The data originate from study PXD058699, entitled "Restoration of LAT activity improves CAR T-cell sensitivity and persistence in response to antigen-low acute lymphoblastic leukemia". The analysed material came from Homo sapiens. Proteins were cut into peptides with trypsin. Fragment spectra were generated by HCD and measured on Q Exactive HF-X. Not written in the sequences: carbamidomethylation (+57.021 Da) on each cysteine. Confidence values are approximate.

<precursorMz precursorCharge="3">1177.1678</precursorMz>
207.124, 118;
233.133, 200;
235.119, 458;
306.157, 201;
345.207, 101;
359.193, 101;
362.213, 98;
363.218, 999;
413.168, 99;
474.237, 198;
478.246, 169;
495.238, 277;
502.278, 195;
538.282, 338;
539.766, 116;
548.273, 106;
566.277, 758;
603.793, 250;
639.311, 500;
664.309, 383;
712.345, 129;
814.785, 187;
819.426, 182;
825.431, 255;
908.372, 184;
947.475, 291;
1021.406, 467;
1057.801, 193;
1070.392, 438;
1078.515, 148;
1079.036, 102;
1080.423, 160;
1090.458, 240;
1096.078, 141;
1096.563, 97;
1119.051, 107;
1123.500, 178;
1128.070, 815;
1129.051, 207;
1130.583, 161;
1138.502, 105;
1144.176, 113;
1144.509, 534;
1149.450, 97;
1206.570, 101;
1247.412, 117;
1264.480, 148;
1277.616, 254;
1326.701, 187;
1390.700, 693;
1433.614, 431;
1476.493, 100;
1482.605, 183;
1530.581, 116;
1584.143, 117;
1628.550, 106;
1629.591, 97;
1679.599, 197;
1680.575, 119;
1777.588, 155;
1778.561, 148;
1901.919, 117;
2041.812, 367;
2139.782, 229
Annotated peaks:
- y3 +PDK[Label:2H(4)], 363.218
- y4 +D, 478.246
- y6 +GE, 664.309
- y8 +ED, 908.372
- y10 +GD, 1080.423
- y11 +S[Phospho], 1247.412
- y14 +HED, 1628.550
- y14 2+, 814.785
- y19, 2139.782
- y19 2+, 1070.392
- y27 2+, 1482.605
- y30 3+ +PHA, 1090.458
- b4, 495.238
- b5 +A, 566.277
- b8 +PGV, 819.426
- b9 +Q, 947.475
- b9 2+, 474.237
- b10 +M, 1078.515
- b10 2+, 539.766
- b11 +Q, 1206.570
- b11 2+, 603.793
- b12 +A, 1277.616
- b12 2+, 639.311
- b13 +I, 1390.700
- b18, 1901.919
- b29 2+, 1584.143
- y3-H2O, 345.207
- y11-H3PO4, 1149.450
- y12-H3PO4, 1264.480
- y14-H3PO4, 1530.581
- y19-H3PO4, 2041.812
- y19-H3PO4 2+, 1021.406
- b5-CH4SO, 502.278
- b5-H2O, 548.273
- b13-CH4SO, 1326.701
- a2, 233.133
- a5, 538.282
- prec-H3PO4 3+, 1144.509
- int PH-CO, 207.124
- int PH, 235.119
- int PHA, 306.157
- int PEDA, 413.168
Match: M[Oxidation]LPHAPGVQMQAIPEDAVHEDS[Phospho]GDEDGEDPDK[Label:2H(4)]
Probability correct: 99%
PTMs: oxidation on M1, phosphorylation on S22 and a SILAC label on K32
Chemical formula: C142H214[2H]4N39O60PS2
Bond coverage: 16 of 31
Protein: Histone deacetylase 2 (HDAC2, Q92769)
Taxon: Homo sapiens
Observed mass: 3528.482 Da